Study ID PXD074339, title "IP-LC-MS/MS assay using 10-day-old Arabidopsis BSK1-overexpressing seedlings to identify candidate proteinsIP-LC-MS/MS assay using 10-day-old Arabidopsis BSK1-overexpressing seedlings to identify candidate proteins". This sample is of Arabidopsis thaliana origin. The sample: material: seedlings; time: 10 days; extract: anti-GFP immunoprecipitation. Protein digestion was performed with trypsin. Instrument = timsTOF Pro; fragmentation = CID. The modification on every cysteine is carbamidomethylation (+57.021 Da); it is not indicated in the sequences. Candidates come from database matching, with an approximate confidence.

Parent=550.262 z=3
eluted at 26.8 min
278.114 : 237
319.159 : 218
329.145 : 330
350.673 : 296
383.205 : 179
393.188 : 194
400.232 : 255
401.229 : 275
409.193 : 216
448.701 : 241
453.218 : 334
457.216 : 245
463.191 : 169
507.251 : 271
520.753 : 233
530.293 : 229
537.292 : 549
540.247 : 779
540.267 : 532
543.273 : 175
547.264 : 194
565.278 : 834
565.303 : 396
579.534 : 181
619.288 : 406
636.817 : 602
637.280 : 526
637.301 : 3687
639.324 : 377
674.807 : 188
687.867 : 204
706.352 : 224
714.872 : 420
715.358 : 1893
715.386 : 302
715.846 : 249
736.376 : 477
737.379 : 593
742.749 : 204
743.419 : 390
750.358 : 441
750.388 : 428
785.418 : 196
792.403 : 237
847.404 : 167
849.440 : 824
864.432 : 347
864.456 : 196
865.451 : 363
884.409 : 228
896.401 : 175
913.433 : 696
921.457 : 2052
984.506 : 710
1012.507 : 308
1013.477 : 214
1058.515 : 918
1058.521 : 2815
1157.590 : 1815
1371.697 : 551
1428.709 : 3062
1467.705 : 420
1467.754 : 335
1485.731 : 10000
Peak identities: 278.114 = b3+, 319.159 = y5++, 393.188 = b8++, 448.701 = b9-NH3++, 453.218 = y3+, 457.216 = b9++, 463.191 = internal PSYD, 520.753 = y9-H2O++, 540.247 = y4+, 619.288 = y5-H2O+, 636.817 = y11++, 637.301 = y5+, 706.352 = y13-NH3++, 736.376 = y6+, 847.404 = y7-NH3+, 864.432 = y7+, 896.401 = b9-NH3+, 913.433 = b9+, 921.457 = y8+, 984.506 = a10+, 1012.507 = b10+, 1058.515 = y9+, 1157.590 = y10+, 1371.697 = y12+, 1428.709 = y13+, 1467.705 = y14-H2O+, 1485.731 = y14+
Call: YGGVDVHGQVPSYDR, 0.99
Formula: C72H105N21O24
Calculated mass: 1647.7641 Da
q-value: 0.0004
Taxon: Arabidopsis thaliana
Neutral mass: 1647.764 Da
Specificity: one end was not made by the enzyme